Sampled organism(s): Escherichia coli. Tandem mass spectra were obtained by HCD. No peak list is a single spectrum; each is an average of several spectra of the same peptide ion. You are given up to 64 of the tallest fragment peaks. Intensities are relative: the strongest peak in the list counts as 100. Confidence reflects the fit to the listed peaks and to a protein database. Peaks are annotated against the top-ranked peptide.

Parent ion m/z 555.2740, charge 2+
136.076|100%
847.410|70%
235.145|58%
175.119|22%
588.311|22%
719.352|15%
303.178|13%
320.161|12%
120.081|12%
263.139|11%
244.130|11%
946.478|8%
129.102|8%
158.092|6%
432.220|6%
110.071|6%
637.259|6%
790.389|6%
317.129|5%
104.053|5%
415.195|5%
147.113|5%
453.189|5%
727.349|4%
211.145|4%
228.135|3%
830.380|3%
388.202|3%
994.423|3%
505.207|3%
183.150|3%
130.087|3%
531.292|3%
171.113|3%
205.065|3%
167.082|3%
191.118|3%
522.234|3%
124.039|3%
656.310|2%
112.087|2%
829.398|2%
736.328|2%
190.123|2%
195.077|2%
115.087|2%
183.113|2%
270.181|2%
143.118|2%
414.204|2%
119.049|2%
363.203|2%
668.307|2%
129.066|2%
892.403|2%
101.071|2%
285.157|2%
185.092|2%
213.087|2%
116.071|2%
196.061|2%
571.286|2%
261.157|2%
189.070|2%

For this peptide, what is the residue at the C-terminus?
Arginine, written R.

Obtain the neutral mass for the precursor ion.
Result 1108.533 Da; calc: (m/z − 1.00728) × 2.

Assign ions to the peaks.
{"175.12": "y1 +R", "303.18": "y3 +GA", "432.22": "y4 +E", "531.29": "y5 +V", "588.31": "y6 +G", "719.35": "y7 +M", "790.39": "y8 +A", "847.41": "y9 +G", "946.48": "y10 +V", "263.14": "b2 +YV", "320.16": "b3 +G", "522.23": "b5 +AM", "158.09": "y1-NH3", "414.20": "y4-H2O", "415.20": "y4-NH3", "571.29": "y6-NH3", "829.40": "y9-H2O", "830.38": "y9-NH3", "235.15": "a2", "101.07": "internal GA-CO", "129.07": "internal GA", "189.07": "internal MG", "228.14": "internal VGA", "317.13": "internal GAMG", "104.05": "immonium M", "112.09": "immonium R-NH3", "136.08": "immonium Y"}

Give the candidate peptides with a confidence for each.
1. YVGAMGVEGAR, 99%

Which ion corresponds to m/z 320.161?
The peak at m/z 320.161 belongs to b3, i.e. the first 3 residues (YVG), charge 1+.

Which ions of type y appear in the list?
y1, y3, y4, y5, y6, y7, y8, y9 and y10.

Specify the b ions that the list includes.
b2, b3 and b5.

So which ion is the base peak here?
The signal at m/z 136.076 is annotated immonium Y: the immonium ion of tyrosine.